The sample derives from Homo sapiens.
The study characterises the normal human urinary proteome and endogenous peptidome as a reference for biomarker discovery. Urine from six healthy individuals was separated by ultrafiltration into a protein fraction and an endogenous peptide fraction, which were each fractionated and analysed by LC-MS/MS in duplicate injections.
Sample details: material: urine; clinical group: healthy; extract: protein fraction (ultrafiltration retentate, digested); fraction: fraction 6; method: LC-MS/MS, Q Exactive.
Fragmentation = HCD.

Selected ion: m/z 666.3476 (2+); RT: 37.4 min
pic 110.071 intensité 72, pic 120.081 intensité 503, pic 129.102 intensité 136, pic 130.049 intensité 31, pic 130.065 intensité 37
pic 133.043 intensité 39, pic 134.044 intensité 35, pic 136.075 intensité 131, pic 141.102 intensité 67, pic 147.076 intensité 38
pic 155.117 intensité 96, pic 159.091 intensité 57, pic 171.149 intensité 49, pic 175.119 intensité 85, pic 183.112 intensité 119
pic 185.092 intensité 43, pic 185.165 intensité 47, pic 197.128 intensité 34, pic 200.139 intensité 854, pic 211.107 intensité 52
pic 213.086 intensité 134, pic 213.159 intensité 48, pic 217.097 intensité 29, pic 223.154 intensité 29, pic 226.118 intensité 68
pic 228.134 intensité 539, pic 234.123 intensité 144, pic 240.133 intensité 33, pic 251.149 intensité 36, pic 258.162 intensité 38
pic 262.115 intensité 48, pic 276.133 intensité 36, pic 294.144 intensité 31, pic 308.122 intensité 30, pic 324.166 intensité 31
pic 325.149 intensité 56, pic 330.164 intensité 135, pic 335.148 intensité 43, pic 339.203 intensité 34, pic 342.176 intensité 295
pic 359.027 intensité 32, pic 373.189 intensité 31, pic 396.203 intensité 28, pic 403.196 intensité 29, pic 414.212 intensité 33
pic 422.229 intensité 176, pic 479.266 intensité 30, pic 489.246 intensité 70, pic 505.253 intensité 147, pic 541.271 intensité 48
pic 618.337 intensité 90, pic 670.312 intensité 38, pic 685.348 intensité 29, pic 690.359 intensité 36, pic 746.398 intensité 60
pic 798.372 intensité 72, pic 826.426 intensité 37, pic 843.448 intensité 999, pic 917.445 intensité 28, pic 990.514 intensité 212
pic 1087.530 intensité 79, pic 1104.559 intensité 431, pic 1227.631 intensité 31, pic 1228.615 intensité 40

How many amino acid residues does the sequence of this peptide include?
A total of 11 residues.

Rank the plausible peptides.
  NINFPQLGLC(+57.02)R (prob. 0.99)

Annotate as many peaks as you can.
y1 +R: 175.119
y2 +C(+57.02): 335.148
y4 +GL: 505.253
y5 +L: 618.337
y6 +Q: 746.398
y7 +P: 843.448
y7²⁺: 422.229
y8 +F: 990.514
y9 +N: 1104.559
b2 +NI: 228.134
b3 +N: 342.176
b4 +F: 489.246
y7-NH3: 826.426
y9-NH3: 1087.530
b2-NH3: 211.107
b3-H2O: 324.166
b3-NH3: 325.149
a2: 200.139
PQ internal: 226.118
NF-CO internal: 234.123
NF internal: 262.115
PQL internal: 339.203
FPQ internal: 373.189
Imm-F: 120.081
Imm-C(cam): 133.043

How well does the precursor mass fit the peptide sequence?
theoretical_mz=666.3481; error=-0.7 ppm.